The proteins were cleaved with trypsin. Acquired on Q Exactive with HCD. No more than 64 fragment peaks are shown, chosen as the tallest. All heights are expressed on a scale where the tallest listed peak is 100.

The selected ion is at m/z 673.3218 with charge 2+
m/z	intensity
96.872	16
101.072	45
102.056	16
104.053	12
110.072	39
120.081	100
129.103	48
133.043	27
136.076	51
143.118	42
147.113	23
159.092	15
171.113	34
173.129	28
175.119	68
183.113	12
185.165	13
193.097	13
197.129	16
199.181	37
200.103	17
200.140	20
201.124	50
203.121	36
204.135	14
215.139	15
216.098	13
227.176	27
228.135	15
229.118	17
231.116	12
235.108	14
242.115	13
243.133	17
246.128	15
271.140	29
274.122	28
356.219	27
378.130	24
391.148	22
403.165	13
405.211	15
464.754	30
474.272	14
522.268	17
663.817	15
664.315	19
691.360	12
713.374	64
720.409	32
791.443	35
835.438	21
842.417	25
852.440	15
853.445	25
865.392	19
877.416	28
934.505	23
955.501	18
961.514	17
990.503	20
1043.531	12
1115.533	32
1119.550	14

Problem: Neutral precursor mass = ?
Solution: Taking the proton mass 1.00728 off the m/z and then multiplying by 2 gives 1344.629 Da.

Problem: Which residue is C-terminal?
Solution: R (arginine).

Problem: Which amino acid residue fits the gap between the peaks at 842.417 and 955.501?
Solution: They sit 113.084 apart, and that matches leucine or isoleucine (L/I) (residue mass 113.084).

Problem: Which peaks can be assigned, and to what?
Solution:
y1 +R: 175.119
y6: 713.374
y7 +E: 842.417
y8 +L: 955.501
y9 +C(+57.02): 1115.533
b2 +MV: 231.116
b3 +C(+57.02): 391.148
a2: 203.121
precursor-H2O 2+: 664.315
int. C(+57.02)LE: 403.165
E immonium: 102.056
M immonium: 104.053
C(cam) immonium: 133.043
W immonium: 159.092

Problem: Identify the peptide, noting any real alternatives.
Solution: MVC(+57.02)LEPWTGPR
Conf.: confident

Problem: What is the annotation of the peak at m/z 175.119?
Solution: mz=175.119; ion=y1; description=the last residue (R), charge 1+

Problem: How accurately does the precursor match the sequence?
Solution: Error -2.1 ppm vs. calculated m/z 673.3232.

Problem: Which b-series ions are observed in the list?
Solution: b2 and b3.